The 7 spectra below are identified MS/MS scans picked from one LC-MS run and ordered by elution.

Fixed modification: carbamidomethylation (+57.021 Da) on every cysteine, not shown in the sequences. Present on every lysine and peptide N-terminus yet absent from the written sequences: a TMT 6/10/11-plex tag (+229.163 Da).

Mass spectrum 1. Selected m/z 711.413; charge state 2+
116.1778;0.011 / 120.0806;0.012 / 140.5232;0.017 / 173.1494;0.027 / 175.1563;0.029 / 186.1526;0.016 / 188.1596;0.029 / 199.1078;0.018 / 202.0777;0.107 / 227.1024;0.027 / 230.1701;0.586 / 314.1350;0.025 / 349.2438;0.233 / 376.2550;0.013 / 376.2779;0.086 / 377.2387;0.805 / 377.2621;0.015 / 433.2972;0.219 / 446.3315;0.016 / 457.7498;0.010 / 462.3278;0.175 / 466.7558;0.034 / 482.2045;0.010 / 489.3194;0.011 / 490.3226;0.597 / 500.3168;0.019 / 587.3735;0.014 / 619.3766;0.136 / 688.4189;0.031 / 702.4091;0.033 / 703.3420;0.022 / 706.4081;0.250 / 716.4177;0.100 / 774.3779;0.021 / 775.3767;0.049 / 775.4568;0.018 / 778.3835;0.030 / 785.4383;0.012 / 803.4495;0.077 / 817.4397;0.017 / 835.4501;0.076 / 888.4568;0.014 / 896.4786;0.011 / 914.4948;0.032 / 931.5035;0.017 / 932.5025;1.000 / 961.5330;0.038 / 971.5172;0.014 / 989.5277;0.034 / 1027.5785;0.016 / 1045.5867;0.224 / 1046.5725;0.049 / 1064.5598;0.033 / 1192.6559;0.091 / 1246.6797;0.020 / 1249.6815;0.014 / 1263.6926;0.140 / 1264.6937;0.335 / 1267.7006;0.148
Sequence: FLPESWGK
Chance of being right: 99%
Modified residues: only the fixed ones
Residues the ladder does not order: none
Interpreted peaks:
120.0806 → F immonium
199.1078 → PE-28 internal
227.1024 → PE internal
230.1701 → cleaved tag
314.1350 → PES internal
349.2438 → a1
376.2779 → y1
377.2387 → b1
433.2972 → y2
457.7498 → y6-18^2
462.3278 → a2
466.7558 → y6^2
490.3226 → b2
587.3735 → b3
619.3766 → y3
688.4189 → a4
702.4091 → prec-18^2
706.4081 → y4
716.4177 → b4
775.4568 → a5
785.4383 → b5-18
803.4495 → b5
817.4397 → y5-18
835.4501 → y5
914.4948 → y6-18
932.5025 → y6
961.5330 → a6
971.5172 → b6-18
989.5277 → b6
1027.5785 → y7-18
1045.5867 → y7

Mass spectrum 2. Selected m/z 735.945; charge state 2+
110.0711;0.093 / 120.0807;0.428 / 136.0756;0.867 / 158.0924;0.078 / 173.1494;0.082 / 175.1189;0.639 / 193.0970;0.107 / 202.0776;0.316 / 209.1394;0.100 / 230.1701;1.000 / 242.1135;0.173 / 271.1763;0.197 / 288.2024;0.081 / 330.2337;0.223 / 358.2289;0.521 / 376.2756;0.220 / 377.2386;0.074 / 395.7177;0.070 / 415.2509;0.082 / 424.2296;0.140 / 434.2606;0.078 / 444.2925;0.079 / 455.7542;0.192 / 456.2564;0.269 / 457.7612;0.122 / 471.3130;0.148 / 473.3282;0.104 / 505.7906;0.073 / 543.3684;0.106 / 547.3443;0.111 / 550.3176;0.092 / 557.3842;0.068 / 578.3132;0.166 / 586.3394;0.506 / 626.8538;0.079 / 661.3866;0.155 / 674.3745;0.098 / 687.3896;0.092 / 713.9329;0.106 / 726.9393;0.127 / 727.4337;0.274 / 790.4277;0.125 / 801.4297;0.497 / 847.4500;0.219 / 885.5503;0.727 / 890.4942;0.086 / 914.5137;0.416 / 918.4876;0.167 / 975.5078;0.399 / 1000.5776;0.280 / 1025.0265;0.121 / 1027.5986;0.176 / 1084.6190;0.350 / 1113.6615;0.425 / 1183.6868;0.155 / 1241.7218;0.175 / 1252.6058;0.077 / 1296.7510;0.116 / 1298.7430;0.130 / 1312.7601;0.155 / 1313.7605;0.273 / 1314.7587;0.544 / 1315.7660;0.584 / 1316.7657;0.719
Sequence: QLDTNLLGVIR
Chance of being right: 99%
Modified residues: only the fixed ones
Residues the ladder does not order: none
Interpreted peaks:
158.0924 → y1-17
175.1189 → y1
230.1701 → cleaved tag
271.1763 → y2-17
288.2024 → y2
330.2337 → a1
358.2289 → b1
444.2925 → y4
471.3130 → b2
586.3394 → b3
687.3896 → b4
726.9393 → prec-18^2
727.4337 → prec-17^2
801.4297 → b5
885.5503 → y8
914.5137 → b6
1000.5776 → y9
1027.5986 → b7
1084.6190 → b8
1113.6615 → y10
1183.6868 → b9

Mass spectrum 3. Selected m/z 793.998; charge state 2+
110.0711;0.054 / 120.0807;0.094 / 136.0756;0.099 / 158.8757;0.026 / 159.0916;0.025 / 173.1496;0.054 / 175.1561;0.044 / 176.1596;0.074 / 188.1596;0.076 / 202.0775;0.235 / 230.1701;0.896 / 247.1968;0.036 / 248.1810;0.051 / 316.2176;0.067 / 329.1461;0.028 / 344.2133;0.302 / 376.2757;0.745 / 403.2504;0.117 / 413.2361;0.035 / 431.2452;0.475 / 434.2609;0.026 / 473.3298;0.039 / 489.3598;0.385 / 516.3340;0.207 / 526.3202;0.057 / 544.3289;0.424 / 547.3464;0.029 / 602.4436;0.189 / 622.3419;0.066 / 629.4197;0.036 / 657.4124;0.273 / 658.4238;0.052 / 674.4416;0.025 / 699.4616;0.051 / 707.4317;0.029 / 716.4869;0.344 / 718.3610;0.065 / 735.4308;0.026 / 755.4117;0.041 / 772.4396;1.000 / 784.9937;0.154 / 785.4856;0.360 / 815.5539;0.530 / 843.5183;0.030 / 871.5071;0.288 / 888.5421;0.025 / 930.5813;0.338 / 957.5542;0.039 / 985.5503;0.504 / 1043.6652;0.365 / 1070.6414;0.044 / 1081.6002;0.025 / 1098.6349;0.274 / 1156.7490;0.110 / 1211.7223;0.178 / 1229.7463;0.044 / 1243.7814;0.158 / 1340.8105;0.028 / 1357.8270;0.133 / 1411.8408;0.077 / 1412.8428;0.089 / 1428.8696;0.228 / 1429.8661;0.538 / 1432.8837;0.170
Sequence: NSILDVNILK
Chance of being right: 99%
Modified residues: only the fixed ones
Residues the ladder does not order: none
Interpreted peaks:
230.1701 → cleaved tag
316.2176 → a1
329.1461 → DVN internal
344.2133 → b1
376.2757 → y1
403.2504 → a2
413.2361 → b2-18
431.2452 → b2
489.3598 → y2
516.3340 → a3
526.3202 → b3-18
544.3289 → b3
602.4436 → y3
629.4197 → a4
657.4124 → b4
699.4616 → y4-17
716.4869 → y4
755.4117 → b5-17
772.4396 → b5
784.9937 → prec-18^2
785.4856 → prec-17^2
815.5539 → y5
843.5183 → a6
871.5071 → b6
930.5813 → y6
957.5542 → a7
985.5503 → b7
1043.6652 → y7
1070.6414 → a8
1081.6002 → b8-17
1098.6349 → b8
1156.7490 → y8
1211.7223 → b9
1243.7814 → y9

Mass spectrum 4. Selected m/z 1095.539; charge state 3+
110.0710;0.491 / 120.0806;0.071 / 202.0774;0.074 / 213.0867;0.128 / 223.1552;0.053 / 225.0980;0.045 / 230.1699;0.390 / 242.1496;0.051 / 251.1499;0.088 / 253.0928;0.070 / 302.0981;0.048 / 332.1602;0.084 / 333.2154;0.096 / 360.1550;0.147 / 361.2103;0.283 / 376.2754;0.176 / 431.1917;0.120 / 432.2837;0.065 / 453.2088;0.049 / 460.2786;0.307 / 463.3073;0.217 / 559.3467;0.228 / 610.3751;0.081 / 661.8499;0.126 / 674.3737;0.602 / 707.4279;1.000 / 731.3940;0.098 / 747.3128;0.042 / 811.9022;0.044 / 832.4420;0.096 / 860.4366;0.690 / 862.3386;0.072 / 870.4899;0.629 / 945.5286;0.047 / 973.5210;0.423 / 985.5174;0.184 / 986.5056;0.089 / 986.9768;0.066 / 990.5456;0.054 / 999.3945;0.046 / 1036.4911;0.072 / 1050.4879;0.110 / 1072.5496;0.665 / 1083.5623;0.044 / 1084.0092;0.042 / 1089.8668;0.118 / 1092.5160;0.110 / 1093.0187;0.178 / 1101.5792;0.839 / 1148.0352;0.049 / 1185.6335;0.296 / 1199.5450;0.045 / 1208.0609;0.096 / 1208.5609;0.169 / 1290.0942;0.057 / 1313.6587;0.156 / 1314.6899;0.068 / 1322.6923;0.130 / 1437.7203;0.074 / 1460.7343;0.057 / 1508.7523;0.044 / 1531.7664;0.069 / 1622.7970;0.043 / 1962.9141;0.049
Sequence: MVVDGEIQPDFAMNADHLSDYPFSK
Chance of being right: 99%
Modified residues: only the fixed ones
Residues the ladder does not order: P9-D10
Interpreted peaks:
110.0710 → H immonium
120.0806 → F immonium
213.0867 → PD internal
223.1552 → HL-28 internal
225.0980 → DH-28 internal
230.1699 → cleaved tag
242.1496 → IQ internal
251.1499 → HL internal
253.0928 → DH internal
302.0981 → DGE internal
332.1602 → PFS internal
333.2154 → a1
360.1550 → PDF internal
361.2103 → b1
376.2754 → y1
431.1917 → PDFA internal
432.2837 → a2
453.2088 → DHLS internal
460.2786 → b2
463.3073 → y2
559.3467 → b3
610.3751 → y3
661.8499 → y9^2
674.3737 → b4
707.4279 → y4
731.3940 → b5
811.9022 → y12^2
832.4420 → a6
860.4366 → b6
870.4899 → y5
945.5286 → a7
973.5210 → b7
985.5174 → y6
1050.4879 → b17^2
1072.5496 → y7
1083.5623 → b8-18
1084.0092 → y17-17^2
1089.8668 → prec-17^3
1092.5160 → y17^2
1093.0187 → y17^2 M+1
1101.5792 → b8
1148.0352 → y18-17^2
1185.6335 → y8
1199.5450 → b20-17^2
1208.0609 → b20^2
1208.5609 → b20^2 M+1
1313.6587 → b10
1322.6923 → y9
1437.7203 → y10
1460.7343 → b11
1508.7523 → y11
1531.7664 → b12
1622.7970 → y12
1962.9141 → b16

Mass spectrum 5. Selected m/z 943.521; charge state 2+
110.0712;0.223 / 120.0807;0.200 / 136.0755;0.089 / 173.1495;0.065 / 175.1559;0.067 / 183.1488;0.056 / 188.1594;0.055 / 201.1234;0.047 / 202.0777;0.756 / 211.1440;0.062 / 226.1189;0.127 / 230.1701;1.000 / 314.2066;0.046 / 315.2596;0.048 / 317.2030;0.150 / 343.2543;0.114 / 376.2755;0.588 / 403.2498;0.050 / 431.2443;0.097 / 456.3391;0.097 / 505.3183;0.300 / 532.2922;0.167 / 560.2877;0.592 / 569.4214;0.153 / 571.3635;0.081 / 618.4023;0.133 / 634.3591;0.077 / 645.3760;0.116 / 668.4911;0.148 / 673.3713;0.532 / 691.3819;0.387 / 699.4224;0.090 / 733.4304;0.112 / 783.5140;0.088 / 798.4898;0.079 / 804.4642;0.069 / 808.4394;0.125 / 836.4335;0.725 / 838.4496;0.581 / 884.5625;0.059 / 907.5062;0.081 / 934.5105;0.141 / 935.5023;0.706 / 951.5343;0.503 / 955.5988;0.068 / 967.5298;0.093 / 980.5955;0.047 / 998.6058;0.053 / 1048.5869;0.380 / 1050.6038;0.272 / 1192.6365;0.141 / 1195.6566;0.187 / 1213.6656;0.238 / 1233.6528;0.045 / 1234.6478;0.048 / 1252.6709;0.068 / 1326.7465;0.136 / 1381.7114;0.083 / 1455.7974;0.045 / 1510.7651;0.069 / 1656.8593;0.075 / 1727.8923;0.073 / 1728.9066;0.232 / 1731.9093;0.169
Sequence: SNELYVIFGEEK
Chance of being right: 99%
Modified residues: only the fixed ones
Residues the ladder does not order: none
Interpreted peaks:
120.0807 → F immonium
136.0755 → Y immonium
230.1701 → cleaved tag
317.2030 → b1
376.2755 → y1
403.2498 → a2
431.2443 → b2
505.3183 → y2
532.2922 → a3
560.2877 → b3
634.3591 → y3
645.3760 → a4
673.3713 → b4
691.3819 → y4
808.4394 → a5
836.4335 → b5
838.4496 → y5
907.5062 → a6
934.5105 → prec-18^2
935.5023 → b6
951.5343 → y6
1048.5869 → b7
1050.6038 → y7
1195.6566 → b8
1213.6656 → y8
1252.6709 → b9
1326.7465 → y9
1381.7114 → b10
1455.7974 → y10
1510.7651 → b11

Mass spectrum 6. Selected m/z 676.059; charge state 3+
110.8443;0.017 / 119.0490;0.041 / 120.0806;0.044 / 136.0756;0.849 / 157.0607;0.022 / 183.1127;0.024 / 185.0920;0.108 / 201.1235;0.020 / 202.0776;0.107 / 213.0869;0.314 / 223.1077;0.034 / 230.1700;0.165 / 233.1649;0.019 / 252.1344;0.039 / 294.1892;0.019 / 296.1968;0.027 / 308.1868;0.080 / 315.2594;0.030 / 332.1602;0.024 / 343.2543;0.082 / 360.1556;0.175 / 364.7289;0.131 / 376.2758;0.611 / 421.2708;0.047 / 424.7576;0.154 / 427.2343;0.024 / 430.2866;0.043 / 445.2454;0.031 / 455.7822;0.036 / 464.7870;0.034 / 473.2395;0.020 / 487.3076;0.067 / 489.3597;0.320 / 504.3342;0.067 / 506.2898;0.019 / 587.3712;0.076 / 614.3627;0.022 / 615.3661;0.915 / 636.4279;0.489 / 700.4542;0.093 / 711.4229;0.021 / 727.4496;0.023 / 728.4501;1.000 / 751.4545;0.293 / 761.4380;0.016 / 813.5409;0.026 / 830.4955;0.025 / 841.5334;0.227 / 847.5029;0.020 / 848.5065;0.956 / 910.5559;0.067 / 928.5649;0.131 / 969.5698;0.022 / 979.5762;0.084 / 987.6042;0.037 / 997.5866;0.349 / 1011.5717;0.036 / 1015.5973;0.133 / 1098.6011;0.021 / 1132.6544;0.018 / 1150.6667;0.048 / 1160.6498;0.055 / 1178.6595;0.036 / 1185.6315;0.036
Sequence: ISGQLLSSYPDFIK
Chance of being right: 99%
Modified residues: only the fixed ones
Residues the ladder does not order: none
Interpreted peaks:
120.0806 → F immonium
136.0756 → Y immonium
183.1127 → LS-18 internal
185.0920 → PD-28 internal
201.1235 → LS internal
213.0869 → PD internal
230.1700 → cleaved tag
315.2594 → a1
343.2543 → b1
360.1556 → PDF internal
376.2758 → y1
424.7576 → y5^2
430.2866 → b2
473.2395 → PDFI internal
487.3076 → b3
489.3597 → y2
506.2898 → y6^2
587.3712 → a4
615.3661 → b4
636.4279 → y3
700.4542 → a5
711.4229 → b5-17
728.4501 → b5
751.4545 → y4
813.5409 → a6
830.4955 → y5-18
841.5334 → b6
848.5065 → y5
910.5559 → b7-18
928.5649 → b7
987.6042 → a8
997.5866 → b8-18
1011.5717 → y6
1015.5973 → b8
1098.6011 → y7
1150.6667 → a9
1160.6498 → b9-18
1178.6595 → b9
1185.6315 → y8

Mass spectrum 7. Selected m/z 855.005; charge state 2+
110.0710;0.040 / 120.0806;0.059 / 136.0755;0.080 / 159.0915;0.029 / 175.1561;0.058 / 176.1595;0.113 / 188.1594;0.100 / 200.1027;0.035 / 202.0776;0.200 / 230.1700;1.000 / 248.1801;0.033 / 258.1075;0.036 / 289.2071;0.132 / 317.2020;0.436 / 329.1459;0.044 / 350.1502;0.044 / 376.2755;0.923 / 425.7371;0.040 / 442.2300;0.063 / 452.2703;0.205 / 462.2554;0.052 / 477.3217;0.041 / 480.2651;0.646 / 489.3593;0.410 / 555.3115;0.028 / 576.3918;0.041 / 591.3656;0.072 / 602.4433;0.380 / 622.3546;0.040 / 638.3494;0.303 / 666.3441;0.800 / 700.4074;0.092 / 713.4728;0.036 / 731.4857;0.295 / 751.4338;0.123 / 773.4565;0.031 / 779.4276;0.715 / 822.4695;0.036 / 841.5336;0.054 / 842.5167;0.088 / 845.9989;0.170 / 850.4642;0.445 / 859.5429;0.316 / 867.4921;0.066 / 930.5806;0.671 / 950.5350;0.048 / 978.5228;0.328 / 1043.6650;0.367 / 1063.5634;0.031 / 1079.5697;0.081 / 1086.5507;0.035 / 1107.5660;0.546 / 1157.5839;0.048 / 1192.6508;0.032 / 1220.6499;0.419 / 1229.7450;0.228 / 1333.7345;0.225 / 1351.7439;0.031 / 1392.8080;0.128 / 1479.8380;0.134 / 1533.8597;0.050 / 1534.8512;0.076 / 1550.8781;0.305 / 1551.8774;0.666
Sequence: SYWLAQELIK
Chance of being right: 99%
Modified residues: only the fixed ones
Residues the ladder does not order: none
Interpreted peaks:
136.0755 → Y immonium
159.0915 → W immonium
200.1027 → AQ internal
230.1700 → cleaved tag
258.1075 → QE internal
289.2071 → a1
317.2020 → b1
329.1459 → AQE internal
350.1502 → YW internal
376.2755 → y1
442.2300 → LAQE internal
452.2703 → a2
462.2554 → b2-18
480.2651 → b2
489.3593 → y2
602.4433 → y3
638.3494 → a3
666.3441 → b3
713.4728 → y4-18
731.4857 → y4
751.4338 → a4
779.4276 → b4
822.4695 → a5
841.5336 → y5-18
842.5167 → y5-17
845.9989 → prec-18^2
850.4642 → b5
859.5429 → y5
930.5806 → y6
950.5350 → a6
978.5228 → b6
1043.6650 → y7
1079.5697 → a7
1107.5660 → b7
1192.6508 → a8
1220.6499 → b8
1229.7450 → y8
1333.7345 → b9
1392.8080 → y9

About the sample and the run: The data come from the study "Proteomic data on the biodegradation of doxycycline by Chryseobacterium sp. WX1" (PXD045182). The specimen is from Chryseobacterium sp. P567. Sample conditions: strain: WX1; material: cells; time: 24 h; medium: doxycycline degradation medium. Digestion protease: trypsin. Data were collected with HCD fragmentation on Orbitrap Exploris 480.